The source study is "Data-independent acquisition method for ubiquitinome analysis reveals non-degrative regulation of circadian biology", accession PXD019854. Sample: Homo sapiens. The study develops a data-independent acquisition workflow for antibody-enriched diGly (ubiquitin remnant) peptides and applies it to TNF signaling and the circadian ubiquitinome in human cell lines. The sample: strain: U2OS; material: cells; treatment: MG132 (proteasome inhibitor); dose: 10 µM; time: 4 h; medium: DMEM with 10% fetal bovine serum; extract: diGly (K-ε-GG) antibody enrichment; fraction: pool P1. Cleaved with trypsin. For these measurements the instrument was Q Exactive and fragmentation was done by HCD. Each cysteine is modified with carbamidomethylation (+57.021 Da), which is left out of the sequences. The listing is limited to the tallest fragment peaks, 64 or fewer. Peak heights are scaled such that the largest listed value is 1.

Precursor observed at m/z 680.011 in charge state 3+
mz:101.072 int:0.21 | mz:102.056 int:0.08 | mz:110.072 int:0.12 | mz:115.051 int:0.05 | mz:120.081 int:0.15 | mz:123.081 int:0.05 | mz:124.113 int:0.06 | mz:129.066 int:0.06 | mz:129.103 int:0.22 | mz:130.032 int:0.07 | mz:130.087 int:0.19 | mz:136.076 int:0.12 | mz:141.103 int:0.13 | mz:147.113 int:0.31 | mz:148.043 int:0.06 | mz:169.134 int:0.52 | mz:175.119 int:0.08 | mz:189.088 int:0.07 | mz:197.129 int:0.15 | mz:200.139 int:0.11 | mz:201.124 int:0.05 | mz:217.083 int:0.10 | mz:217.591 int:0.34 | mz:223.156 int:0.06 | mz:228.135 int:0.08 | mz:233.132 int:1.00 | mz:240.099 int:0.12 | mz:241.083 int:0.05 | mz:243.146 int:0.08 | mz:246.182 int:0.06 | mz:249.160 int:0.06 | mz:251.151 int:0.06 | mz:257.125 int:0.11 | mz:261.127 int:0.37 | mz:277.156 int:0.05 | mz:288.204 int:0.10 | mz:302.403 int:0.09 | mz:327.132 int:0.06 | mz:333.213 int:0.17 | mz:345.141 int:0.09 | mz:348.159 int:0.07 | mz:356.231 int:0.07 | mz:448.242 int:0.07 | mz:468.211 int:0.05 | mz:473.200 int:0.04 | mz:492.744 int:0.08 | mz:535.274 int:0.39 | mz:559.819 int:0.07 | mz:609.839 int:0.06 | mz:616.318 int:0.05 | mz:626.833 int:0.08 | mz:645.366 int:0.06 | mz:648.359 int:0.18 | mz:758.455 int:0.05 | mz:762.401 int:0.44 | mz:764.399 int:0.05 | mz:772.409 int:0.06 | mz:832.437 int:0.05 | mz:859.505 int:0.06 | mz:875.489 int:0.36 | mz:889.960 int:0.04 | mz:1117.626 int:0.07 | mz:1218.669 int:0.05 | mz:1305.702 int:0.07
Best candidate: M[Oxidation]LSEQQSTK[GG]LNISDSVK 99%
Elemental formula: C83H144N24O33S
Calculated monoisotopic mass: 2037.0048 Da
Protein match: Zinc finger protein 518A (ZNF518A, Q6AHZ1)
Protein positions: 1067-1083
Taxon: Homo sapiens
Specificity: one end was not made by the enzyme
Order taken from the database: M1-L2, E4-Q6
Labelled peaks:
147.113 → y1
246.182 → y2
333.213 → y3
448.242 → y4
535.274 → y5
648.359 → y6
762.401 → y7
875.489 → y8
1117.626 → y9
1218.669 → y10
609.839 → y10^2
1305.702 → y11
261.127 → b2
348.159 → b3
129.103 → y1-H2O
130.087 → y1-NH3
772.409 → y13-H2O^2
197.129 → b2-CH4SO
233.132 → a2
189.088 → ST internal
200.139 → LN-CO internal
201.124 → LS internal
217.083 → SE internal
228.135 → LN internal
257.125 → QQ internal
327.132 → SEQ-H2O internal
345.141 → SEQ internal
356.231 → K[GG]L internal
473.200 → SEQQ internal
101.072 → imm Q
102.056 → imm E